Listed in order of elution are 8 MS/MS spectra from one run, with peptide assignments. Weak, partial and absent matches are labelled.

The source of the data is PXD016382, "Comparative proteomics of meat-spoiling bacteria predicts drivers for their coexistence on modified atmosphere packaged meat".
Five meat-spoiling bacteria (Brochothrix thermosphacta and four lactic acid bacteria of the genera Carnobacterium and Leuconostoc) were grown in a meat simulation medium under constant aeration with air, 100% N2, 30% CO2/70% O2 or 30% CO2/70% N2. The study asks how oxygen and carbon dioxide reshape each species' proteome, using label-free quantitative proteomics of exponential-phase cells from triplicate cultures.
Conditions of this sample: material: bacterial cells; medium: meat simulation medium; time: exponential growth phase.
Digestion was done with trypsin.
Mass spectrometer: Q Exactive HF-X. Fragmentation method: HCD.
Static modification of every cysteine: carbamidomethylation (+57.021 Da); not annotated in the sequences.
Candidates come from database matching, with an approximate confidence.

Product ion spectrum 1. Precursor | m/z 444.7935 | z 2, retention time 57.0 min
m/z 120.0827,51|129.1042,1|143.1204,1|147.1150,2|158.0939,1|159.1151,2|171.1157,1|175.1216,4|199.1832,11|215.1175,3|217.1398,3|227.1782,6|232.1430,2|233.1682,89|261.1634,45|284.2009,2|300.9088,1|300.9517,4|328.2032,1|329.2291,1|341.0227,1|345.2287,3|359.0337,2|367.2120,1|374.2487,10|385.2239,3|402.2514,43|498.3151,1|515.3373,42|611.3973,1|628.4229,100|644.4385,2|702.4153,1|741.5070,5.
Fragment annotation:
y1 +R: 175.1216
y2 +G: 232.1430
y3 +L: 345.2287
y4 +G: 402.2514
y5 +I: 515.3373
y6 +L: 628.4229
y7 +I: 741.5070
b2 +FI: 261.1634
b3 +L: 374.2487
y1-NH3: 158.0939
y2-NH3: 215.1175
y3-NH3: 328.2032
y4-NH3: 385.2239
y5-NH3: 498.3151
y6-NH3: 611.3973
a2: 233.1682
internal IG-CO: 143.1204
internal IG: 171.1157
internal IL-CO: 199.1832
internal IL: 227.1782
internal LIG: 284.2009
immonium F: 120.0827
Best candidate: FILIGLGR
Estimated confidence: almost certain, 99%
Mods: none
Molecular formula: C43H73N11O9
Intensity explained: 95%
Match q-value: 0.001
Cleavage: one end was not made by the enzyme
Order taken from the database: none

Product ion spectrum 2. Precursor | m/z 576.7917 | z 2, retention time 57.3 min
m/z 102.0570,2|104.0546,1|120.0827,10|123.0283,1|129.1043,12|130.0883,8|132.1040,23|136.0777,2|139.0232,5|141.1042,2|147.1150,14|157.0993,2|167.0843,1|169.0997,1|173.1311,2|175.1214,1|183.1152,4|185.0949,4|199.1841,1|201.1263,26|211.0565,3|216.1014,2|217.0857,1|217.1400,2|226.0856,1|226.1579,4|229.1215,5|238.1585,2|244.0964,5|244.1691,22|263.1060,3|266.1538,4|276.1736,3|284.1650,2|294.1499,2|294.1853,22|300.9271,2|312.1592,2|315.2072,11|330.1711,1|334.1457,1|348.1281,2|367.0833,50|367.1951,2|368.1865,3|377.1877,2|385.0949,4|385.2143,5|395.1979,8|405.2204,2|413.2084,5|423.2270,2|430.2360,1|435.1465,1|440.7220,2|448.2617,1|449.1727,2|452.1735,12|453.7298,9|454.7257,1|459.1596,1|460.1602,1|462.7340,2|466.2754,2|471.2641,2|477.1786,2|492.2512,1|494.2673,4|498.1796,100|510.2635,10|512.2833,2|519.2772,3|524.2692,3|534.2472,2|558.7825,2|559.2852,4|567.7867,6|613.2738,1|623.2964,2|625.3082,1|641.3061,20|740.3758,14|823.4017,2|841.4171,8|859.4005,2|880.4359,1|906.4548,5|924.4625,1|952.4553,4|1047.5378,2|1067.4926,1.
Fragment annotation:
y1 +K: 147.1150
y2 +F: 294.1853
y3 +E: 423.2270
y4 +S: 510.2635
y5 +M: 641.3061
y6 +V: 740.3758
y7 +T: 841.4171
y8 +T[-18.0106]: 924.4625
y8++: 462.7340
y9++ +L: 519.2772
b2 +DL: 229.1215
b3 +T[-18.0106]: 312.1592
b4 +T: 413.2084
b5 +V: 512.2833
b8 +MSE: 859.4005
y1-H2O: 129.1043
y1-NH3: 130.0883
y2-H2O: 276.1736
y3-H2O: 405.2204
y4-H2O: 492.2512
y5-H2O: 623.2964
y8-H2O: 906.4548
y8-H2O++: 453.7298
b3-H2O: 294.1499
b4-H2O: 395.1979
b5-H2O: 494.2673
b6-H2O: 625.3082
a2: 201.1263
a3: 284.1650
a4: 385.2143
precursor-H2O++: 567.7867
internal MSE: 348.1281
immonium E: 102.0570
immonium M: 104.0546
immonium F: 120.0827
Best candidate: DLT[-18.0106]TVMSEFK
Estimated confidence: more likely than not, 80%
Next best: DLTT[-18.0106]VMSEFK (less likely, 10%)

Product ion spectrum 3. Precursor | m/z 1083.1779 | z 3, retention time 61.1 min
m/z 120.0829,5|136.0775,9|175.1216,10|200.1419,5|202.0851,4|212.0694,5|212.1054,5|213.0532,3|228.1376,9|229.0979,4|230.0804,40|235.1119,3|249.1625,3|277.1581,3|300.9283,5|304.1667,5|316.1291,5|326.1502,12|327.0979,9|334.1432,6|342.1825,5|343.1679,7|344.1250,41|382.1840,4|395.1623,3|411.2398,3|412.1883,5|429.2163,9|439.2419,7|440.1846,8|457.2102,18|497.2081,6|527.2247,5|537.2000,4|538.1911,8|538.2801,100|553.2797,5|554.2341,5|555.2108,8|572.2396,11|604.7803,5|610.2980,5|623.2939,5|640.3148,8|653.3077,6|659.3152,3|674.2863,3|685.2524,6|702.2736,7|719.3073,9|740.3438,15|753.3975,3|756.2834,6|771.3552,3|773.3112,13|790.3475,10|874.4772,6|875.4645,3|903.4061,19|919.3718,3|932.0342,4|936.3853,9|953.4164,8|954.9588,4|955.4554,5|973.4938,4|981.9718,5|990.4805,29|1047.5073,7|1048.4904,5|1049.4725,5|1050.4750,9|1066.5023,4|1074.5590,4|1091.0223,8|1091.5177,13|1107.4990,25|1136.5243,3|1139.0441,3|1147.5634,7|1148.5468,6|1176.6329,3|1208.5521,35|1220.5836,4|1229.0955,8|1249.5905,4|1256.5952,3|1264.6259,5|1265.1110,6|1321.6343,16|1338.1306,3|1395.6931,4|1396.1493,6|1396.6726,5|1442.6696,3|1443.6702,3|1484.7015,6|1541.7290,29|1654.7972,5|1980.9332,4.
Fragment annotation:
y1 +R: 175.1216
y2 +E: 304.1667
y4 +PH: 538.2801
y5 +D: 653.3077
y6 +S: 740.3438
y7 +Y: 903.4061
y8 +F: 1050.4750
y9 +G: 1107.4990
y10 +T: 1208.5521
y10++: 604.7803
y11 +I: 1321.6343
y12 +Y: 1484.7015
y13 +G: 1541.7290
y13++: 771.3552
y14 +I: 1654.7972
y17++ +PNN: 990.4805
y18++ +N: 1047.5073
y19++ +S: 1091.0223
y20++ +I: 1147.5634
y21++ +Y: 1229.0955
y22++ +A: 1264.6259
b2 +DN: 230.0804
b3 +N: 344.1250
b4 +L: 457.2102
b5 +D: 572.2396
b6 +F: 719.3073
b7 +A: 790.3475
b8 +Y: 953.4164
b9 +I: 1066.5023
y17-NH3++: 981.9718
y20-NH3++: 1139.0441
y21-NH3++: 1220.5836
b2-H2O: 212.0694
b2-NH3: 213.0532
b3-NH3: 327.0979
b4-NH3: 440.1846
b5-H2O: 554.2341
b5-NH3: 555.2108
b6-NH3: 702.2736
b7-NH3: 773.3112
b8-NH3: 936.3853
b9-H2O: 1048.4904
b9-NH3: 1049.4725
a2: 202.0851
a3: 316.1291
a4: 429.2163
internal NL-CO: 200.1419
internal NP: 212.1054
internal NL: 228.1376
internal NN: 229.0979
internal AY: 235.1119
internal YI-CO: 249.1625
internal YI: 277.1581
internal NPN: 326.1502
internal DFA: 334.1432
internal NNL: 342.1825
internal NLD: 343.1679
internal FAY: 382.1840
internal DFAY: 497.2081
immonium F: 120.0829
immonium Y: 136.0775
y19++ M+1: 1091.5177
Best candidate: DNNLDFAYISNPNNIGYITGFYSDPHER with an M+1 precursor
Estimated confidence: almost certain, 99%
Mods: none
Molecular formula: C145H204N38O48
Intensity explained: 80%
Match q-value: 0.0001
Order taken from the database: D1-N2, P12-N14, P25-H26

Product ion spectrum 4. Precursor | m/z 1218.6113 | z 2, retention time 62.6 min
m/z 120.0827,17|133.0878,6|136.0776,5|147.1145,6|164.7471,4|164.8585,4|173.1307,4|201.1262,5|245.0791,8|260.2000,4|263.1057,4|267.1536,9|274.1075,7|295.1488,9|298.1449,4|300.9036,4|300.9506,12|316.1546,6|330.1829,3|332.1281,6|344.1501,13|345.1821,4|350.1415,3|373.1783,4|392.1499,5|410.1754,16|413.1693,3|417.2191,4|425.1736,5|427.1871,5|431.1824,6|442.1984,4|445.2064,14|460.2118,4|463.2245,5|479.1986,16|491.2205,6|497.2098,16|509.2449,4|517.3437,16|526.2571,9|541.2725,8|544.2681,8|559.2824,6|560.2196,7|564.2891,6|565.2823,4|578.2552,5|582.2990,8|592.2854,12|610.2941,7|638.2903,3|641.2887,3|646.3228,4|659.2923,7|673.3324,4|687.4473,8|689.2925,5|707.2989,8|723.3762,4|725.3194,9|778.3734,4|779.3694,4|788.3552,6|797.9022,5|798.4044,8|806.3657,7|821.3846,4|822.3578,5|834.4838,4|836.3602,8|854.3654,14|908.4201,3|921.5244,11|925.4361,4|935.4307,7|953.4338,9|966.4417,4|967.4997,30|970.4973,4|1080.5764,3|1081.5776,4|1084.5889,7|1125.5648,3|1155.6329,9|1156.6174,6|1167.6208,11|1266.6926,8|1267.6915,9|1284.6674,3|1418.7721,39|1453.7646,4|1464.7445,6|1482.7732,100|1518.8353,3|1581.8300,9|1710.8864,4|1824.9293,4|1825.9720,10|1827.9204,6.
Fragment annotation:
y1 +K: 147.1145
y2 +L: 260.2000
y5 +GSI: 517.3437
y7 +GI: 687.4473
y8 +M[+15.9949]: 834.4838
y9 +S: 921.5244
y10 +Y: 1084.5889
y11 +A: 1155.6329
y12 +E: 1284.6674
y14 +PT: 1482.7732
y15 +V: 1581.8300
y16 +E: 1710.8864
b2 +FF: 295.1488
b3 +D: 410.1754
b4 +S: 497.2098
b5 +I: 610.2941
b6 +D: 725.3194
b7 +E: 854.3654
b8 +V: 953.4338
y14-CH4SO: 1418.7721
y14-H2O: 1464.7445
b4-H2O: 479.1986
b5-H2O: 592.2854
b7-H2O: 836.3602
b8-H2O: 935.4307
a2: 267.1536
a5: 582.2990
a8: 925.4361
internal SI-CO: 173.1307
internal SI: 201.1262
internal DE: 245.0791
internal FD: 263.1057
internal DSI-H2O: 298.1449
internal DSI: 316.1546
internal FDS-H2O: 332.1281
internal DEV: 344.1501
internal FDS: 350.1415
internal DSID: 431.1824
internal FDSI: 463.2245
immonium F: 120.0827
immonium Y: 136.0776
Best candidate: FFDSIDEVPTEAYSM[+15.9949]GIGSILK with an M+1 precursor
Estimated confidence: almost certain, 99%
Mods: oxidation on M15
Molecular formula: C110H167N23O37S
Intensity explained: 57%
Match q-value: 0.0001
Order taken from the database: P9-T10, G16-I17, G18-I20

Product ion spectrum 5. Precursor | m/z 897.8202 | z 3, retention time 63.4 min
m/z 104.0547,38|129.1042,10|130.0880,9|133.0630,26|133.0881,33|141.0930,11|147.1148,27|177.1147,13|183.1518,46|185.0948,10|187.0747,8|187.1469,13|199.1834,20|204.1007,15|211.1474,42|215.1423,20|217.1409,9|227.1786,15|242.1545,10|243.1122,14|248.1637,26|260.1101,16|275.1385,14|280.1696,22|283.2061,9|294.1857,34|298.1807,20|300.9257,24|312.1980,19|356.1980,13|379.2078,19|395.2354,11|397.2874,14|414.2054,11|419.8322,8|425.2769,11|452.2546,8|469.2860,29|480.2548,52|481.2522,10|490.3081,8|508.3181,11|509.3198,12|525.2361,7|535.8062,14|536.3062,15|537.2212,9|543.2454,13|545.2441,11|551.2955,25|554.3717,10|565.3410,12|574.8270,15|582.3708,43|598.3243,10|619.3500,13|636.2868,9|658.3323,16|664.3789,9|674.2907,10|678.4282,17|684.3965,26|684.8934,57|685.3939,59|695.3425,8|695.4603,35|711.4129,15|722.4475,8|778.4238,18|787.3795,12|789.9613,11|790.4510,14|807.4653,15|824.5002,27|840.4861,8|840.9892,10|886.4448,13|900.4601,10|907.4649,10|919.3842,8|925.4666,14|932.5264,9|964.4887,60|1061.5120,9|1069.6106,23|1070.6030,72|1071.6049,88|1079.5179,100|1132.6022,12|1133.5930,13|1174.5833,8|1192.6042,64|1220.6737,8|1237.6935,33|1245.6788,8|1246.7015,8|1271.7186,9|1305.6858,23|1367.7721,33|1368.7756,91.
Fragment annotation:
y1 +K: 147.1148
y2 +T: 248.1637
y3 +M: 379.2078
y4 +T: 480.2548
y5 +A: 551.2955
y6 +L: 664.3789
y7 +N: 778.4238
y8 +E: 907.4649
y9 +G: 964.4887
y10 +D: 1079.5179
y11 +L: 1192.6042
y12 +L: 1305.6858
b2 +LL: 227.1786
b4 +NQ: 469.2860
b5 +L: 582.3708
b6 +I: 695.4603
b7 +E: 824.5002
b12: 1237.6935
y1-H2O: 129.1042
y1-NH3: 130.0880
y10-H2O: 1061.5120
y11-H2O: 1174.5833
b4-NH3: 452.2546
b5-NH3: 565.3410
b6-NH3: 678.4282
b7-NH3: 807.4653
b12-NH3: 1220.6737
a2: 199.1834
a5: 554.3717
internal LNQ: 356.1980
internal GENL: 414.2054
immonium M: 104.0547
Best candidate: LLNQLIEPTSGAM[+15.9949]LLDGENLATMTK with an M+2 precursor
Estimated confidence: highly likely, 90%
Mods: oxidation on M13
Molecular formula: C115H197N29O40S2
Intensity explained: 38%
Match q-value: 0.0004
Order taken from the database: N3-Q4, P8-A12

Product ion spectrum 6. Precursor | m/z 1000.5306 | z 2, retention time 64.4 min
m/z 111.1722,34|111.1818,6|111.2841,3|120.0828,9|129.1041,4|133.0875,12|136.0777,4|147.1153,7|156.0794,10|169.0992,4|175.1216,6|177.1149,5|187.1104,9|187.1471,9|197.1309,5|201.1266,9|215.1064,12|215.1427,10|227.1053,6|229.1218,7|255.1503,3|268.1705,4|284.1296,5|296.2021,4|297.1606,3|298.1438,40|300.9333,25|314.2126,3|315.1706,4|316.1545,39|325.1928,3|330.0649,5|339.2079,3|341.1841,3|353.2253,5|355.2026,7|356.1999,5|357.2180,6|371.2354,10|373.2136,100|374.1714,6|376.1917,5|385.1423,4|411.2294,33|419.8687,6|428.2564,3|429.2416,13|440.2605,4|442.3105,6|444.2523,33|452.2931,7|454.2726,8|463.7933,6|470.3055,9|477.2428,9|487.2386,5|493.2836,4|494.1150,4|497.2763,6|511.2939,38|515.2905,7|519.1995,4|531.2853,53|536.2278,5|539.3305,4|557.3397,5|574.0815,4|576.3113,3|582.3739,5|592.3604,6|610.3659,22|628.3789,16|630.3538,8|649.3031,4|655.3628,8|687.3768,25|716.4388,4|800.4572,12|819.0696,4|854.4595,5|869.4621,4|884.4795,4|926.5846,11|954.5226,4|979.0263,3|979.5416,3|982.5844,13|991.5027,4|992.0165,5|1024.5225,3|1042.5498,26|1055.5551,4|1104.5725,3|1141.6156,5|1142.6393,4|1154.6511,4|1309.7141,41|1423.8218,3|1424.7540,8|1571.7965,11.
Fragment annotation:
y1 +H: 156.0794
y2 +V: 255.1503
y3 +T: 356.1999
y4 +M: 487.2386
y8: 884.4795
y10 +GT: 1042.5498
y11 +V: 1141.6156
y13 +PA: 1309.7141
y13++: 655.3628
y14 +D: 1424.7540
y15 +F: 1571.7965
b2 +DV: 215.1064
b3 +T: 316.1545
b4 +I: 429.2416
b5 +F: 576.3113
b3-H2O: 298.1438
b4-H2O: 411.2294
a2: 187.1104
precursor-NH3++: 992.0165
internal PAV: 268.1705
internal DPA: 284.1296
internal VTI-H2O: 296.2021
internal VTI: 314.2126
internal VGTG: 315.1706
internal PAVG: 325.1928
internal IFD: 376.1917
internal TIFD: 477.2428
immonium F: 120.0828
Best candidate: DVTIFDPAVGTGNLLMTVH
Estimated confidence: almost certain, 99%
Mods: none
Molecular formula: C89H142N22O28S
Intensity explained: 32%
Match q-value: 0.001
Cleavage: one end was not made by the enzyme
Order taken from the database: D1-V2, P7-A8, G10-T11, G12-L15

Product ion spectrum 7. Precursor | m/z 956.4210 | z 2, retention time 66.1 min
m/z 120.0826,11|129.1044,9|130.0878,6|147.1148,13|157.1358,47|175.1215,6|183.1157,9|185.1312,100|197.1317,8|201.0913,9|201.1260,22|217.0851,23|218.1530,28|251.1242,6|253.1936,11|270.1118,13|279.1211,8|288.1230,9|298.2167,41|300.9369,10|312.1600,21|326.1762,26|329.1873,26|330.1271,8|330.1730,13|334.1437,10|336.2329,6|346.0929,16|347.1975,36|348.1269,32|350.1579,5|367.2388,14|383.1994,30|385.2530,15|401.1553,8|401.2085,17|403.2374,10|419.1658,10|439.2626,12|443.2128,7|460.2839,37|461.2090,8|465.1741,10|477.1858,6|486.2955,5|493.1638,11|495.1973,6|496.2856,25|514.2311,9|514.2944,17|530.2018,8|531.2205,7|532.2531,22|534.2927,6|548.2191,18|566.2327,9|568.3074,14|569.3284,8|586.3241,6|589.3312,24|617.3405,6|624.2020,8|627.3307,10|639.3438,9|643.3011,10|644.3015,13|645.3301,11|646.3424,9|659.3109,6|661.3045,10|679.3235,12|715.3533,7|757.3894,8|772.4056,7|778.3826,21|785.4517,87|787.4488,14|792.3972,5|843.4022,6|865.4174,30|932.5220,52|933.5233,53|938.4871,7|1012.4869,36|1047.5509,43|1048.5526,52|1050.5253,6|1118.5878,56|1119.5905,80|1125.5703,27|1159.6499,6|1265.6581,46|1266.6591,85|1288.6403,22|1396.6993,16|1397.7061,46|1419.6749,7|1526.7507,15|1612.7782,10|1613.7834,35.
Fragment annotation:
y1 +R: 175.1215
y3 +VE: 403.2374
y6 +PYD: 778.3826
y7 +S: 865.4174
y8 +F: 1012.4869
y9 +L: 1125.5703
y10 +Y: 1288.6403
y11 +M: 1419.6749
b3 +N[+0.9840]DD: 346.0929
b4 +F: 493.1638
b5 +M: 624.2020
immonium F: 120.0826
Best candidate: N[+0.9840]DDFMYLFSPYDVER
Estimated confidence: highly likely, 90%
Mods: deamidation on N1
Molecular formula: C87H118N18O29S
Intensity explained: 10%
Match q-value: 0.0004
Order taken from the database: N1-D3, P10-D12, V13-E14

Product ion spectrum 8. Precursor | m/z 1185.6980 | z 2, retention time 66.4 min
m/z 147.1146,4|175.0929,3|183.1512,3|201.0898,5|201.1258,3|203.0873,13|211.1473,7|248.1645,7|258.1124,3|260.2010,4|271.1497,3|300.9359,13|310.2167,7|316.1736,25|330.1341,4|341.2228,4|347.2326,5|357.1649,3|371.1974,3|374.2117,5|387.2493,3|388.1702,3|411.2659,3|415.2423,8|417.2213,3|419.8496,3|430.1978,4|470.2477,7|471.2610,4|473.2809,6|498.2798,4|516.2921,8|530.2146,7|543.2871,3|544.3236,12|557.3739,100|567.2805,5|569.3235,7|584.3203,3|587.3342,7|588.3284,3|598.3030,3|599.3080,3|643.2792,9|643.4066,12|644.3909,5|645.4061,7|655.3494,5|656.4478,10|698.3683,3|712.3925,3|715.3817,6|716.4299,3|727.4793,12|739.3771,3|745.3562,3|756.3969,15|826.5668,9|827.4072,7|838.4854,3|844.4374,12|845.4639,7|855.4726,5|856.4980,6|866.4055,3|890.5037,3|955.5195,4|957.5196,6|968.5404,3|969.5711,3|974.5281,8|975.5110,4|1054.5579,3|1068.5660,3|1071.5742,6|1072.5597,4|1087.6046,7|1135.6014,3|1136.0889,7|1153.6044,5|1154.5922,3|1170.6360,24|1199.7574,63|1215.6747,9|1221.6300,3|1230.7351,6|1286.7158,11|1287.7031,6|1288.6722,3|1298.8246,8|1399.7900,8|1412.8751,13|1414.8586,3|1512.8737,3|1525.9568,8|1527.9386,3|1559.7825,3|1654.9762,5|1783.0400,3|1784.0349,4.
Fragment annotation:
y1 +K: 147.1146
y2 +T: 248.1645
y3 +V: 347.2326
y5 +PL: 557.3739
y6 +V: 656.4478
y7 +A: 727.4793
y11: 1199.7574
y12 +V: 1298.8246
y13 +N: 1412.8751
y14 +L: 1525.9568
y16 +QE: 1783.0400
b2 +AM: 203.0873
b3 +L: 316.1736
b4 +V: 415.2423
b5 +T: 516.2921
b6 +A: 587.3342
b7 +Q: 715.3817
b8 +E: 844.4374
b9 +L: 957.5196
b10 +N: 1071.5742
b11 +V: 1170.6360
y18-NH3++: 969.5711
b5-H2O: 498.2798
b6-H2O: 569.3235
b7-NH3: 698.3683
b8-NH3: 827.4072
b11-NH3: 1153.6044
a2: 175.0929
a4: 387.2493
internal PL-CO: 183.1512
internal VT: 201.1258
internal PL: 211.1473
internal QE: 258.1124
internal VPL: 310.2167
internal QEL: 371.1974
internal PYI: 374.2117
internal PLVT: 411.2659
internal TAQE: 430.1978
internal VPYI: 473.2809
internal PYIVA: 544.3236
y16 M+1: 1784.0349
Best candidate: AMLVTAQELNVPYIVAVPLVTK with an M+1 precursor
Estimated confidence: almost certain, 99%
Mods: none
Molecular formula: C110H185N25O30S
Intensity explained: 60%
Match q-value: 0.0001
Order taken from the database: A1-M2, P12-V15, P18-L19